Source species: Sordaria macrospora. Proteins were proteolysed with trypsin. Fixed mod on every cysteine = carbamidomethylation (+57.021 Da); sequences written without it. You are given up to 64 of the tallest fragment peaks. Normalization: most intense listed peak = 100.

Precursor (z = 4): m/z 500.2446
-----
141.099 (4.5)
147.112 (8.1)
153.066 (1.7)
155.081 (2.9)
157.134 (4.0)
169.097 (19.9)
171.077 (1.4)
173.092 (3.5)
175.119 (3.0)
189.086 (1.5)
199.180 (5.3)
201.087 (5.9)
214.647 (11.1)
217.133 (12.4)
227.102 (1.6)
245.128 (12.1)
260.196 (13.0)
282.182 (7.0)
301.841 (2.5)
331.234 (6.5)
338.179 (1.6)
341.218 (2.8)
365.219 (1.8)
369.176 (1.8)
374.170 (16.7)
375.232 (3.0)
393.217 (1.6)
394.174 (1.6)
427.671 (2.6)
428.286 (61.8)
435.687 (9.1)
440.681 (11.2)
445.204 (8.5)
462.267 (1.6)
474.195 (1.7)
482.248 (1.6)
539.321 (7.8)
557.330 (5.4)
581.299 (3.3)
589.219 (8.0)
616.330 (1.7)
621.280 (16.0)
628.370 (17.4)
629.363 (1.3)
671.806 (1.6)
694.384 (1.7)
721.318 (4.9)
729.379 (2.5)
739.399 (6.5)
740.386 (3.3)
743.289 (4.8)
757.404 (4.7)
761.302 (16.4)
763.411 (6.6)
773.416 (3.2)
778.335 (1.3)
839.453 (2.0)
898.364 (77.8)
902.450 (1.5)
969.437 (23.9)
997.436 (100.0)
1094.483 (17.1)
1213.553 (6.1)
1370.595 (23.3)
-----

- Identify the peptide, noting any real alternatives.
  DRSDDATHVPFEAEPAIK 99%

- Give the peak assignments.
  147.112 is y1; 155.081 is internal-AT-H2O; 169.097 is internal-PA; 173.092 is internal-AT; 201.087 is internal-EA; 214.647 is y4^2; 217.133 is internal-PF-CO; 227.102 is internal-EP; 245.128 is internal-PF; 260.196 is y2; 282.182 is internal-PAI; 331.234 is y3; 338.179 is internal-THV; 369.176 is internal-AEPA; 374.170 is internal-PFE; 428.286 is y4; 440.681 is b8-H2O^2; 445.204 is internal-PFEA; 474.195 is b4; 539.321 is y5-H2O; 557.330 is y5; 589.219 is b5; 621.280 is b11^2; 628.370 is y6; 721.318 is b13^2; 739.399 is y7-H2O; 740.386 is y7-NH3; 743.289 is b7-H2O; 757.404 is y7; 761.302 is b7; 898.364 is b8; 969.437 is a9; 997.436 is b9; 1094.483 is b10; 1370.595 is b12